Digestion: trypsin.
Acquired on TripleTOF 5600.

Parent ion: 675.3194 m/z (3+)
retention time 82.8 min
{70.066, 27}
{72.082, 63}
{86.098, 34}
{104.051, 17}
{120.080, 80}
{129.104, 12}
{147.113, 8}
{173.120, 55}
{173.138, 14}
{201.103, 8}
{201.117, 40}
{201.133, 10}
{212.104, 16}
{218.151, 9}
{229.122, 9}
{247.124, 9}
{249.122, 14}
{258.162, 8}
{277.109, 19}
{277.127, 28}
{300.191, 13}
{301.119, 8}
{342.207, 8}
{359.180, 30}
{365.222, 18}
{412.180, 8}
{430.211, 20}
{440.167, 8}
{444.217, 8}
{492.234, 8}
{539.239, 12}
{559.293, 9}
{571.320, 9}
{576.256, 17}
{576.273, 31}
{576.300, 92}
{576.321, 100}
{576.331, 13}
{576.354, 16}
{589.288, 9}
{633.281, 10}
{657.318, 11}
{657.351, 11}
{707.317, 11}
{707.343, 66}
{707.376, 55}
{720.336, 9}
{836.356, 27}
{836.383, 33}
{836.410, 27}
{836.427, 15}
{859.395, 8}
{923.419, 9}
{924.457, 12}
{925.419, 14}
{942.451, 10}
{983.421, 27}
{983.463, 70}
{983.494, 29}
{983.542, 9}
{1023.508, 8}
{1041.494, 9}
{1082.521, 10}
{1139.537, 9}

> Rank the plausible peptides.
TVVWNGPMGVFEMPNFAK, probability 99%

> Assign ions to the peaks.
{"576.32": "y5", "120.08": "imm. F", "983.46": "y8", "707.34": "y6", "72.08": "imm. V", "201.12": "b2", "70.07": "imm. P", "836.41": "y7", "430.21": "internal PNFA", "365.22": "y3", "104.05": "imm. M", "212.10": "internal PN", "925.42": "b9-NH3", "300.19": "b3", "129.10": "y1-H2O", "924.46": "b9-H2O", "657.35": "b6", "1082.52": "y9", "942.45": "b9", "559.29": "y5-NH3", "1139.54": "y10", "218.15": "y2", "1041.49": "b10", "147.11": "y1", "492.23": "y8^2+", "1023.51": "b10-H2O"}

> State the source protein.
Phosphoglycerate kinase (pgk, B2G616, Limosilactobacillus reuteri), residues 319 to 336.

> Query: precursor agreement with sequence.
Error in ppm: -16.4 (calculated m/z 675.3305).